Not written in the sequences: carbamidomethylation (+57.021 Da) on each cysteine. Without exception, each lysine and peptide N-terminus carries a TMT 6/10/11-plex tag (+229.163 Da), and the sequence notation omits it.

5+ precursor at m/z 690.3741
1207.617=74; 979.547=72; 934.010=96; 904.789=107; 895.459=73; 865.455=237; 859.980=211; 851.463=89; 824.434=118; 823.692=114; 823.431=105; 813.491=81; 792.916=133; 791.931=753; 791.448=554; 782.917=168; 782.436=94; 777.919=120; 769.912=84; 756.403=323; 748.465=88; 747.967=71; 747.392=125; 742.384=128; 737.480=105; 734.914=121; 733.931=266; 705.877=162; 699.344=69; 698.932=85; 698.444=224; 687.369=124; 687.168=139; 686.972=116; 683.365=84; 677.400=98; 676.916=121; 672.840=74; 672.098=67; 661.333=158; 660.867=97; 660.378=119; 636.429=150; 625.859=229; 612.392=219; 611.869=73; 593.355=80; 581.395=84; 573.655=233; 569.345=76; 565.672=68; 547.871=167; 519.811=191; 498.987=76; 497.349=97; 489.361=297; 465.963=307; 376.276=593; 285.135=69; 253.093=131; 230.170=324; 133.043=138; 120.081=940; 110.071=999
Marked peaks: -
Sequence: unidentified

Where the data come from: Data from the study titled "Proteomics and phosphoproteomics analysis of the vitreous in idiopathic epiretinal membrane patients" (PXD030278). Sample organism: Homo sapiens. Enzyme used for proteolysis: trypsin. Fragment spectra were generated by HCD and measured on Orbitrap Exploris 480.